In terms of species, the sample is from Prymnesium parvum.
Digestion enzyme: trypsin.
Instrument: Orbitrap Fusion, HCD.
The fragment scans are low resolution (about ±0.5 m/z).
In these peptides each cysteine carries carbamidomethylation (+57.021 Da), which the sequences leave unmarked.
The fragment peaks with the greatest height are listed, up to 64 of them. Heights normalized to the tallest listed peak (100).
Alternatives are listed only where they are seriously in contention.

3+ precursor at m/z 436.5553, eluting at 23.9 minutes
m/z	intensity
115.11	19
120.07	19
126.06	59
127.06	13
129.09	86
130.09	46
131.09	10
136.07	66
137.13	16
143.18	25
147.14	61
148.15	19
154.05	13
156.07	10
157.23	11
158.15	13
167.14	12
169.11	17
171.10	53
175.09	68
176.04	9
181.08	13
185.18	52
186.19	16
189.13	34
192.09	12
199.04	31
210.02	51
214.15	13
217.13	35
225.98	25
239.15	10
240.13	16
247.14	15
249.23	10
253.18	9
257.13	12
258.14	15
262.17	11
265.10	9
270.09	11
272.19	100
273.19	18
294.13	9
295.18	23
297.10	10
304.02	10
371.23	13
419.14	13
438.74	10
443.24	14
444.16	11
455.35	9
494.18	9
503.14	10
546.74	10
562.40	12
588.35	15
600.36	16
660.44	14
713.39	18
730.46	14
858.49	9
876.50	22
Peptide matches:
1) ESSEYLRPAQK - 98%
Calculated mass: 1306.6517 Da
Precursor mass error: -5.8 ppm
Share of listed intensity explained: 26%
Backbone bonds with an ion: 4 of 10
Order not shown by the fragments: E1-S2, E4-R7, P8-Q10
Peak assignments: 129.09 is y1-H2O+; 136.07 is Imm-Y; 147.14 is y1+; 189.13 is a2+; 199.04 is b2-H2O+; 217.13 is b2+; 257.13 is y2-H2O+; 258.14 is y2-NH3+; 304.02 is b3+; 443.24 is y4+; 503.14 is y8++